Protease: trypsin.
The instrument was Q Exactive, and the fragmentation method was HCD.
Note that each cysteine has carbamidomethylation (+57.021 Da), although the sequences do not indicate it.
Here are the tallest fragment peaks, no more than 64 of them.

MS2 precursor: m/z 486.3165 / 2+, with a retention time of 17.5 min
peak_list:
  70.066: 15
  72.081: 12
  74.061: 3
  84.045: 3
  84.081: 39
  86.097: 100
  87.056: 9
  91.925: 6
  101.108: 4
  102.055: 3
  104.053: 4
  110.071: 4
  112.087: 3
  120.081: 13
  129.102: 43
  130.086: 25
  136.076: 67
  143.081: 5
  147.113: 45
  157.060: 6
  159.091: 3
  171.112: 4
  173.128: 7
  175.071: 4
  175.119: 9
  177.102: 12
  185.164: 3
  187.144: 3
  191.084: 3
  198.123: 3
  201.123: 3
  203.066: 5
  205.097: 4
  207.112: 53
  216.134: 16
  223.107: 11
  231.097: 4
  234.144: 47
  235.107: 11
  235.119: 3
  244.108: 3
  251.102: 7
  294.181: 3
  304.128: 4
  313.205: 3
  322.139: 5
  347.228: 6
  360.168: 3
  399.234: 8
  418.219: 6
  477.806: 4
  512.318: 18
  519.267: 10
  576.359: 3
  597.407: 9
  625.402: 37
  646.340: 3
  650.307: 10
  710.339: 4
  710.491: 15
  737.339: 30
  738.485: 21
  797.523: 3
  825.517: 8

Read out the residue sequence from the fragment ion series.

Precursor record: m/z 486.3165 | charge 2+ | neutral mass 970.618 Da.

Beginning at water plus a proton (19.018), read the y ions from the C-terminus:
y1 147.113: +128.095 = K
y2 234.144: +87.031 = S
y3 347.228: +113.084 = L/I
Beyond the last y ion, up to the whole peptide (MH+): 624.40 = an open gap

Reading from the N-terminal end, the b series starts at a proton (1.007):
b ion 399.234: +398.227 = an open gap
b ion 512.318: +113.084 = L/I
b ion 625.402: +113.084 = L/I
b ion 738.485: +113.083 = L/I
b ion 825.517: +87.032 = S
How far from the last b ion to MH+ minus water? 128.10 = K

Partial sequence: <398.227>LLLSK. I and L are not distinguished.

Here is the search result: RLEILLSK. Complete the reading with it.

398.227: RLE, 398.228 by calculation
Total: 970.618 Da calculated, 970.618 Da from the precursor.

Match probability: 0.98
What each peak is:
84.045,imm. E-H2O
84.081,imm. K-NH3
86.097,imm. L/I
101.108,imm. K
102.055,imm. E
112.087,imm. R-NH3
129.102,y1-H2O
130.086,y1-NH3
147.113,y1
173.128,LS-CO internal
201.123,LS internal
216.134,y2-H2O
234.144,y2
313.205,b5++
347.228,y3
399.234,b3
477.806,parent-NH3++
512.318,b4
597.407,a5
625.402,b5
710.491,a6
738.485,b6
797.523,a7
825.517,b7